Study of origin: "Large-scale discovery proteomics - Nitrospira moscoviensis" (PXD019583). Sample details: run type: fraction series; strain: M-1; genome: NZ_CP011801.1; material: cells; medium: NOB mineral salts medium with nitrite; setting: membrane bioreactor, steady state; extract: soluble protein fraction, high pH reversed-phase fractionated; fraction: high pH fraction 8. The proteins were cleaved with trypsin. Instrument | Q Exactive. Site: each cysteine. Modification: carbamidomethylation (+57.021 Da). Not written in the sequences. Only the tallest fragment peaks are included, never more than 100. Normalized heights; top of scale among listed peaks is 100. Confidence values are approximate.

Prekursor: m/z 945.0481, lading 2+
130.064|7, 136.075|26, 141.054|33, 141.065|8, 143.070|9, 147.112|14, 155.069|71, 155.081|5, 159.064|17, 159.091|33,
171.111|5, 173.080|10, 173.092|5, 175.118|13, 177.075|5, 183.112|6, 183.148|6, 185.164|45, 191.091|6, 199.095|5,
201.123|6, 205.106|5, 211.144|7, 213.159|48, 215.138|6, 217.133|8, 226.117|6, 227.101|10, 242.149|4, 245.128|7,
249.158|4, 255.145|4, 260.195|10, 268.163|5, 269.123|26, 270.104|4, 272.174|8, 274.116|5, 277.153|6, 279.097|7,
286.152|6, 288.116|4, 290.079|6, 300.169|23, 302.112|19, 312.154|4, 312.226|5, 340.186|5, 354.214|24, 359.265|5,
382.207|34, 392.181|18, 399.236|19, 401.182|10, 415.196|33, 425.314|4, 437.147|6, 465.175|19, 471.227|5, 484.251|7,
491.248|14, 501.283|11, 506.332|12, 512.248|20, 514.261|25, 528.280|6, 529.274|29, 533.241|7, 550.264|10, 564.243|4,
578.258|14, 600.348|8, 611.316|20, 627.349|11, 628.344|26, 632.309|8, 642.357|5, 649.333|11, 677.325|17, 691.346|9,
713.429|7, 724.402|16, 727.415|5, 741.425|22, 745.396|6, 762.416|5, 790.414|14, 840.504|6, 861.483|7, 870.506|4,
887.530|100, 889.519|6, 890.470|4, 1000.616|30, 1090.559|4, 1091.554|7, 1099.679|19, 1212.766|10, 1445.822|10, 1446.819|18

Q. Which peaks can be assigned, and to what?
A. 147.112 y1+ +K, 260.195 y2+ +L, 359.265 y3+ +V, 506.332 y4+ +F, 887.530 y8+, 1000.616 y9+ +I, 1099.679 y10+ +V, 1212.766 y11+ +L, 213.159 b2+ +VL, 491.248 b4+ +YD, 677.325 b5+ +W, 790.414 b6+ +L, 870.506 y8-NH3+, 185.164 a2+, 649.333 a5+, 762.416 a6+, 268.163 internal-IPG, 269.123 internal-PGN, 382.207 internal-IPGN, 392.181 internal-LYD, 399.236 internal-WLV, 415.196 internal-DWL, 465.175 internal-YDW, 514.261 internal-DWLV, 529.274 internal-PGNLF, 578.258 internal-LYDW, 628.344 internal-PGNLFV, 136.075 immonium Y, 159.091 immonium W

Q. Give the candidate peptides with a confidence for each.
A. VLYDWLVIPGNLFVLK (firm)